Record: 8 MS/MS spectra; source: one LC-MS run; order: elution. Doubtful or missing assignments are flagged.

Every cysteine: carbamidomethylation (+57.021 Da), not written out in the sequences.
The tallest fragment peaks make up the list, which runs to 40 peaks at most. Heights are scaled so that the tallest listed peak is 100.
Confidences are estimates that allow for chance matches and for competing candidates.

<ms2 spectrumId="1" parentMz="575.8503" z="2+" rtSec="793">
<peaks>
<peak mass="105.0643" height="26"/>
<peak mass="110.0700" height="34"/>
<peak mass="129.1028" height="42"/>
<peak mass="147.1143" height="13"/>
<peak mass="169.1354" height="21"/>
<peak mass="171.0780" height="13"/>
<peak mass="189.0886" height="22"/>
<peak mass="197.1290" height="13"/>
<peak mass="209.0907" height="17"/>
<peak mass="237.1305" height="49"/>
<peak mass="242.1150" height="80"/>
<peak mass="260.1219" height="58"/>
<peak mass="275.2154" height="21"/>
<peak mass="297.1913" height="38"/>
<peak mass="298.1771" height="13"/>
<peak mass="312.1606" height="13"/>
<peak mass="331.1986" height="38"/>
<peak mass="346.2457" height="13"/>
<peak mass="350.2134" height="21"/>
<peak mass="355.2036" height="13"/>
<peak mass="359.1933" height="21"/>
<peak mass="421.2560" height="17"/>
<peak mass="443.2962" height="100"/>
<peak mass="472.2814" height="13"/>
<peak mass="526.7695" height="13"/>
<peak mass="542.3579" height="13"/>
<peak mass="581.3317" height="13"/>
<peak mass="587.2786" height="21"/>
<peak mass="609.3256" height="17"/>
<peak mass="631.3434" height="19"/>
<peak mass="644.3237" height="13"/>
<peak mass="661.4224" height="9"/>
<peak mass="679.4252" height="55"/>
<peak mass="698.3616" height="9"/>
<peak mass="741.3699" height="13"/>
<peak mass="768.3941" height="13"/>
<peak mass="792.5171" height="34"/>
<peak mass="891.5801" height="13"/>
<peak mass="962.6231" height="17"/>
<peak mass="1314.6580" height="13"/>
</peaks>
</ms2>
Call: TSAVIHVPAKK
P(correct): 99%
Fragment ions: Imm-H 110.0700 | y1-H2O 129.1028 | y1 147.1143 | int VP-CO 169.1354 | b2-H2O 171.0780 | b2 189.0886 | int VP 197.1290 | b3-H2O 242.1150 | b3 260.1219 | int PAK 297.1913 | a4 331.1986 | y3 346.2457 | b4 359.1933 | int AVIH 421.2560 | y4 443.2962 | b5 472.2814 | y5 542.3579 | b6 609.3256 | y6 679.4252 | y7 792.5171 | y8 891.5801 | y9 962.6231

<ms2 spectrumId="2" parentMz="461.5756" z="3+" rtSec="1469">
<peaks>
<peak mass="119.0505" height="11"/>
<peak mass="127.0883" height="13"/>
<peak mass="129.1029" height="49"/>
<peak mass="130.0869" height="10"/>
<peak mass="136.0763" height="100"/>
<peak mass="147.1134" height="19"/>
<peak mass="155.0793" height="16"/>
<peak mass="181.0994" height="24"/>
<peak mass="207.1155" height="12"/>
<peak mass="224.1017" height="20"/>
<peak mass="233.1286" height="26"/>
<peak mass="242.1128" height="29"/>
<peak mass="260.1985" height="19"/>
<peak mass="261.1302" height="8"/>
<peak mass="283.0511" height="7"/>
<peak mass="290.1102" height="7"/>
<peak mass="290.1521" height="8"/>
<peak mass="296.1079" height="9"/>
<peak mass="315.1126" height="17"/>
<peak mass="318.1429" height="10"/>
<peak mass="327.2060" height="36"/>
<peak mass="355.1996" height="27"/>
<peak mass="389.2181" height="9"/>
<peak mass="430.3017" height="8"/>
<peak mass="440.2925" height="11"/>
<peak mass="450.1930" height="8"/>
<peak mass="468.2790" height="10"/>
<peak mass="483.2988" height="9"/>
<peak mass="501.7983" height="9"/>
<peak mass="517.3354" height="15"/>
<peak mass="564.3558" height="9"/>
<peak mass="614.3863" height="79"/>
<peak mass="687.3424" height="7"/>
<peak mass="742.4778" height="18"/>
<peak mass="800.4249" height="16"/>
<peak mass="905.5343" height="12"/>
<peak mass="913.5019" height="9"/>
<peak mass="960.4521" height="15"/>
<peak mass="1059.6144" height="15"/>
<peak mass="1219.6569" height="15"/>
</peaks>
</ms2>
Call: YCGPYKPSGILK
P(correct): 99%
Fragment ions: y1-H2O 129.1029 | y1-NH3 130.0869 | Imm-Y 136.0763 | y1 147.1134 | int PSG-H2O 224.1017 | int PSG 242.1128 | y2 260.1985 | a2 296.1079 | int CGP 315.1126 | int GPY 318.1429 | int PSGI 355.1996 | int PYK 389.2181 | y4 430.3017 | int PSGIL 468.2790 | y9^2 501.7983 | y5 517.3354 | y6 614.3863 | y7 742.4778 | y8 905.5343 | y10 1059.6144 | y11 1219.6569

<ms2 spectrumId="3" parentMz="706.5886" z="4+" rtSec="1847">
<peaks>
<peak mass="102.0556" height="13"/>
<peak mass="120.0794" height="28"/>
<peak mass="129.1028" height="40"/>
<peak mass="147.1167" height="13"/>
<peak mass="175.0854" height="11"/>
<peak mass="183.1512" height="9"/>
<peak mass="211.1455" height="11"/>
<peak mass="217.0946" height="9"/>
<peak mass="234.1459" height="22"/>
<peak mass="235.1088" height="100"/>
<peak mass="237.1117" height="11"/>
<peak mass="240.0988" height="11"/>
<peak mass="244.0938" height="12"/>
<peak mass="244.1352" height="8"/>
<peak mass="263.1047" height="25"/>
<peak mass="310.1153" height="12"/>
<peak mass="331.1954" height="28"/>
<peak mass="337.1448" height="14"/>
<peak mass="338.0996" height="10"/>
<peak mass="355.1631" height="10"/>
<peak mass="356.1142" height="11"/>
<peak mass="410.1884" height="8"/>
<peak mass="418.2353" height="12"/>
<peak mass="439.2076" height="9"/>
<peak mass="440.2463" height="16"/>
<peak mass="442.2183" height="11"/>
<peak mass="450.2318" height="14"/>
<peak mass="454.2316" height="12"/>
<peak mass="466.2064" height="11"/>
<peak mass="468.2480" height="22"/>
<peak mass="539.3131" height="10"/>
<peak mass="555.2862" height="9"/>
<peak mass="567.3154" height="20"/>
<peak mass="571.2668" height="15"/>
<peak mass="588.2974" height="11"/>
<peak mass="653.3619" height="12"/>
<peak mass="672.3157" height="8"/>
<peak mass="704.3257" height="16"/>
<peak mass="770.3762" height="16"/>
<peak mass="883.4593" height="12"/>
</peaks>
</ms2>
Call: DFIPLKGQENFEEQDTTKDQEPSK
P(correct): 60%
Fragment ions: Imm-E 102.0556 | Imm-F 120.0794 | y1-H2O 129.1028 | y2 234.1459 | a2 235.1088 | b2 263.1047 | y3 331.1954 | int QEP 355.1631 | y5-NH3 571.2668 | y5 588.2974 | int PLKGQE 653.3619

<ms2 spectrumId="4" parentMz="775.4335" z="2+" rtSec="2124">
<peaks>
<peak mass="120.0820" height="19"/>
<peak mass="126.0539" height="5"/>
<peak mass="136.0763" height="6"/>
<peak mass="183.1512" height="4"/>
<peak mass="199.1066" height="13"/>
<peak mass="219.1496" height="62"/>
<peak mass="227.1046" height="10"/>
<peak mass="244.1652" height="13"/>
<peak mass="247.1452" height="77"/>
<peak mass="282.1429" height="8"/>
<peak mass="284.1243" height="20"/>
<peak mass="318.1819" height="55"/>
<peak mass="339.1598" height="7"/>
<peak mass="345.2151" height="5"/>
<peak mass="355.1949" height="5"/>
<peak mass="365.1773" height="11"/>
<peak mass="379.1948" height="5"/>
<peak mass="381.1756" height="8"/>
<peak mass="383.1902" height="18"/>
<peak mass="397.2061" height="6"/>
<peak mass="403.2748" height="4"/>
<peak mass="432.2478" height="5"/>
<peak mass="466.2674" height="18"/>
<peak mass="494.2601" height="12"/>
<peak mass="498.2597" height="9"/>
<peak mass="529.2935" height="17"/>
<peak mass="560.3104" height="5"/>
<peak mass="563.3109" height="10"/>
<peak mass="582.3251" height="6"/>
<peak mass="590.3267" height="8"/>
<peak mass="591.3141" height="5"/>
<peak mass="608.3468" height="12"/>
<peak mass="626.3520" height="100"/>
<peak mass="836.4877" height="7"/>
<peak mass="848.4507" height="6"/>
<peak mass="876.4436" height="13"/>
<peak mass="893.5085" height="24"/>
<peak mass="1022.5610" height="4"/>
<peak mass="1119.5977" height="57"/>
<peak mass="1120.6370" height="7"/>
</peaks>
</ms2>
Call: FVALPEGPIPPSTPK
P(correct): 99%
Fragment ions: Imm-F 120.0820 | int TP 199.1066 | a2 219.1496 | int PE 227.1046 | y2 244.1652 | b2 247.1452 | int PPS 282.1429 | int PEG 284.1243 | b3 318.1819 | y3 345.2151 | int PEGP 381.1756 | int PPST 383.1902 | int LPEG 397.2061 | y4 432.2478 | int PEGPI 494.2601 | y5 529.2935 | y11^2 560.3104 | int PEGPIP 591.3141 | y6-H2O 608.3468 | y6 626.3520 | y8 836.4877 | y9 893.5085 | y10 1022.5610 | y11 1119.5977

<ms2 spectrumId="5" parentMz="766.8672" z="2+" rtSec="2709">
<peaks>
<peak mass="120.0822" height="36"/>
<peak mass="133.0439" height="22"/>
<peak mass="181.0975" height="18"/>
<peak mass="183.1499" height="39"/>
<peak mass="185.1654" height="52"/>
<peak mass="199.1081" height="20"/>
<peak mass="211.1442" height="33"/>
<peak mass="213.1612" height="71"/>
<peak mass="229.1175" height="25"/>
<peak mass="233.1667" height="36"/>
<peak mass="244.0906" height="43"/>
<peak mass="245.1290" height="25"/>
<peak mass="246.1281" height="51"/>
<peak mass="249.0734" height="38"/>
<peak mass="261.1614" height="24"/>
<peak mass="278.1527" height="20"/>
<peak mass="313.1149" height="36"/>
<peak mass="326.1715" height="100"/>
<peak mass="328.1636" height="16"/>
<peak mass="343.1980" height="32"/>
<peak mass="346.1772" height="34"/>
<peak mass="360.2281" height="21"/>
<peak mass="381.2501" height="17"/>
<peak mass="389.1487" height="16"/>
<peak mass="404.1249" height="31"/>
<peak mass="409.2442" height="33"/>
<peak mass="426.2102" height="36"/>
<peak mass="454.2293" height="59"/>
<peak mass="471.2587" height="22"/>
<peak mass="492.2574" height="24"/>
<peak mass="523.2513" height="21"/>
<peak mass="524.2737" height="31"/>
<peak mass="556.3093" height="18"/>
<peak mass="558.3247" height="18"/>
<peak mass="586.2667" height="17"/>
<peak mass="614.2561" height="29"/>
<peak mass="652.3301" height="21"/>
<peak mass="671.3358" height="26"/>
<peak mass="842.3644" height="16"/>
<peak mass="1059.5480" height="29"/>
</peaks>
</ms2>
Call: IVFPTPIDQCIDD
P(correct): 90%
Fragment ions: Imm-F 120.0822 | Imm-C(cam) 133.0439 | a2 185.1654 | b2 213.1612 | y2 249.0734 | b3 360.2281 | b5 558.3247

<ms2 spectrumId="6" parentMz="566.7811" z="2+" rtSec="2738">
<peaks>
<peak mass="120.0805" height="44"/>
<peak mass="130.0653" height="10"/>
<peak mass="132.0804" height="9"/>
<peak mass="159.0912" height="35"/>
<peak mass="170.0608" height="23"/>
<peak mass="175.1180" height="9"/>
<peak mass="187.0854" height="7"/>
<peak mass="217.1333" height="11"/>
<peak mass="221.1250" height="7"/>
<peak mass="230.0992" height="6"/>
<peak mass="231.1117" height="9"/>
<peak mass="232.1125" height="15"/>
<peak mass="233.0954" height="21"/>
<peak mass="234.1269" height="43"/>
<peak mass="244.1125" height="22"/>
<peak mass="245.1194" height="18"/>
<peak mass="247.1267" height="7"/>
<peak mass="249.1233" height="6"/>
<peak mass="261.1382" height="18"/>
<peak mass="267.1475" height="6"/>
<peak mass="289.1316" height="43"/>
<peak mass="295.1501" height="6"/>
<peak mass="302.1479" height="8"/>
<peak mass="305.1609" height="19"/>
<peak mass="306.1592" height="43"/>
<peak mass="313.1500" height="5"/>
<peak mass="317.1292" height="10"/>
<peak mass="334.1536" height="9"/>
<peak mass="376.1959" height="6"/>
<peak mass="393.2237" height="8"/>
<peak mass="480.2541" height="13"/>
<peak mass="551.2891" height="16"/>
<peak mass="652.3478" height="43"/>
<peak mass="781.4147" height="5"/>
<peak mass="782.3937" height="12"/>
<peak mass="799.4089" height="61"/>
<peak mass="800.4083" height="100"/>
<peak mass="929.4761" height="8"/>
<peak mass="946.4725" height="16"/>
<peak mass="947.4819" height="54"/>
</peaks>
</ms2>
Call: WFFTASAFR
P(correct): 99%
Fragment ions: Imm-F 120.0805 | Imm-W 159.0912 | y1 175.1180 | int FT-H2O 231.1117 | int FT 249.1233 | y5-H2O^2 267.1475 | y2-NH3 305.1609 | a2 306.1592 | b2 334.1536 | y3-NH3 376.1959 | y3 393.2237 | y4 480.2541 | y5 551.2891 | y7 799.4089 | y8 946.4725

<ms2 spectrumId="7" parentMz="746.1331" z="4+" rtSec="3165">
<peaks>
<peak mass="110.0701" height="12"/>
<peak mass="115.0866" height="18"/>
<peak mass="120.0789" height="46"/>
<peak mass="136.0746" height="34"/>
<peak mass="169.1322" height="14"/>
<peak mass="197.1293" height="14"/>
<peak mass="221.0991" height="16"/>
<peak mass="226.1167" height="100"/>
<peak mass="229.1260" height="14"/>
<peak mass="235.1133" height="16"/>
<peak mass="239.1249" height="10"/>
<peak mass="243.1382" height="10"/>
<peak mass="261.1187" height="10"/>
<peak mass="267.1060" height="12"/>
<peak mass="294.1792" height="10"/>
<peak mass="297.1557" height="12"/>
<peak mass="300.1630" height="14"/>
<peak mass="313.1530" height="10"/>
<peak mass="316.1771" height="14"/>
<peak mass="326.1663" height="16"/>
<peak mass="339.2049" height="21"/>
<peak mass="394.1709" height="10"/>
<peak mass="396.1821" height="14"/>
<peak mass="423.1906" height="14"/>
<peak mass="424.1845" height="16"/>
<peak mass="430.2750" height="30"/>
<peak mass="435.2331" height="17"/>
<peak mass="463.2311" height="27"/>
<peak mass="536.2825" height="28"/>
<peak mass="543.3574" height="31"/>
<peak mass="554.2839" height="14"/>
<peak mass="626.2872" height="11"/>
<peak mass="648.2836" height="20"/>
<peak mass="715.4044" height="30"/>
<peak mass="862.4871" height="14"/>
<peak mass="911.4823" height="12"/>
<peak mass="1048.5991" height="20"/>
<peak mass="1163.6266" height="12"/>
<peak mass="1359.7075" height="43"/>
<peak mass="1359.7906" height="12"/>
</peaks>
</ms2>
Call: QSPQLPQAFYPVEHPVDVSFGDILAAR
P(correct): 90%
Fragment ions: Imm-H 110.0701 | Imm-F 120.0789 | Imm-Y 136.0746 | int PV-CO 169.1322 | int PV 197.1293 | int PQ 226.1167 | y2-NH3 229.1260 | int PQA 297.1557 | y3-NH3 300.1630 | b3 313.1530 | int PQL 339.2049 | b4-H2O 423.1906 | b4-NH3 424.1845 | y4 430.2750 | int PVEH 463.2311 | b5-H2O 536.2825 | y5 543.3574 | b5 554.2839 | y7 715.4044 | y8 862.4871 | y17^2 911.4823 | y10 1048.5991 | y11 1163.6266 | y13 1359.7075

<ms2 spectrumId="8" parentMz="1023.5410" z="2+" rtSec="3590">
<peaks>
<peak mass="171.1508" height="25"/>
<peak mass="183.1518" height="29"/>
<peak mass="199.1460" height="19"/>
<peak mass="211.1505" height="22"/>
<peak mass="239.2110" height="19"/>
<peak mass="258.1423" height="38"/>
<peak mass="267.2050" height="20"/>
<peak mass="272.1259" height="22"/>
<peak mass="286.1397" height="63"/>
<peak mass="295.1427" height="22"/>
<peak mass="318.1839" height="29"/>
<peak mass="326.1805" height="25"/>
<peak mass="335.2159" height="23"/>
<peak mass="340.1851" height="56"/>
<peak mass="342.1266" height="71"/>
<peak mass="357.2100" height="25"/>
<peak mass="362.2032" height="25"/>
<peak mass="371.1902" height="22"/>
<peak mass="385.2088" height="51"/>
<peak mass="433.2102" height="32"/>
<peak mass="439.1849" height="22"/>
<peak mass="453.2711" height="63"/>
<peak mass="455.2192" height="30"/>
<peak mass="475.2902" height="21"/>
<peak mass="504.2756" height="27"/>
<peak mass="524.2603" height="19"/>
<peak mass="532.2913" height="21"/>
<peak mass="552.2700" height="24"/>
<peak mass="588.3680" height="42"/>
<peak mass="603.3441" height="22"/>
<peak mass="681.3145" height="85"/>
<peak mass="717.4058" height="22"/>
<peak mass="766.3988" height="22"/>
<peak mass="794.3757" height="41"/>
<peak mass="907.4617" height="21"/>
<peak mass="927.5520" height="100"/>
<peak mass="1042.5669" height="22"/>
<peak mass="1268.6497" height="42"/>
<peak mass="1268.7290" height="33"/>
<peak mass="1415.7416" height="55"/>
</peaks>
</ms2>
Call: VVDGLFFPEDPIELLSQK
P(correct): 99%
Fragment ions: a2 171.1508 | b2 199.1460 | y2-NH3 258.1423 | int DGL 286.1397 | int PIE 340.1851 | int PED 342.1266 | y3 362.2032 | b4 371.1902 | int VDGL 385.2088 | int DGLF 433.2102 | int PIEL 453.2711 | y4 475.2902 | y5 588.3680 | y6 717.4058 | y8 927.5520 | y9 1042.5669 | y11 1268.6497 | y12 1415.7416

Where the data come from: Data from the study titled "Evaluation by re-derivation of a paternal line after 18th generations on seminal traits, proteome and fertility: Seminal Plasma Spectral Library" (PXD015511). Derived from Oryctolagus cuniculus. The sample: strain: paternal line R; material: seminal plasma; extract: 1D SDS-PAGE gel slices, in-gel trypsin digest. Proteins were proteolysed with trypsin. For these measurements the instrument was TripleTOF 5600.